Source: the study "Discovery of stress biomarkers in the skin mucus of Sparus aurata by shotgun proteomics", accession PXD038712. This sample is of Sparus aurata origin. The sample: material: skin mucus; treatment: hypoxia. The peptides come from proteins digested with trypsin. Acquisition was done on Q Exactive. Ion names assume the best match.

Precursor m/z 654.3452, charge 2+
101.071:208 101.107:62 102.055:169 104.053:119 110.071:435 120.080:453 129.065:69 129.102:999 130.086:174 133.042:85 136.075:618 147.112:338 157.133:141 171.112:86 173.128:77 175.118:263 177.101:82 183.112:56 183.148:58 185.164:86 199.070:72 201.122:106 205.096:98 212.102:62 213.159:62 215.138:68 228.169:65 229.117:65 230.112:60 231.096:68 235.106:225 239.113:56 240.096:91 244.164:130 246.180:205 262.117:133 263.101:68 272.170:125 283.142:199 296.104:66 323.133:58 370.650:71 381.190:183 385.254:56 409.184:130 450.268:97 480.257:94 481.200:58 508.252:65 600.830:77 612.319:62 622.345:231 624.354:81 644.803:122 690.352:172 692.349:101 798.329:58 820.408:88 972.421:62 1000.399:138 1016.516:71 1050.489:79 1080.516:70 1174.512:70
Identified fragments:
* 129.102 = y1-H2O
* 147.112 = y1
* 622.345 = precursor-CH4SO²⁺
* 101.071 = Q immonium
* 246.180 = y2
* 130.086 = y1-NH3
* 102.055 = E immonium
* 104.053 = M immonium
* 1016.516 = y9-CH4SO
* 1080.516 = y9
* 228.169 = b2
* 101.107 = a1
Top hit: KVQETLESM[+15.9949]VK [0.90]
Formula: C55H98N14O20S | Cleavages seen: 3 of 10 | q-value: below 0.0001 | Protein match: 5'-nucleotidase (NT5C3B, A0A671XPD1) | Species: Sparus aurata | Neutral mass: 1306.676 Da | Stretches of unproven order: K1-V2, Q3-M9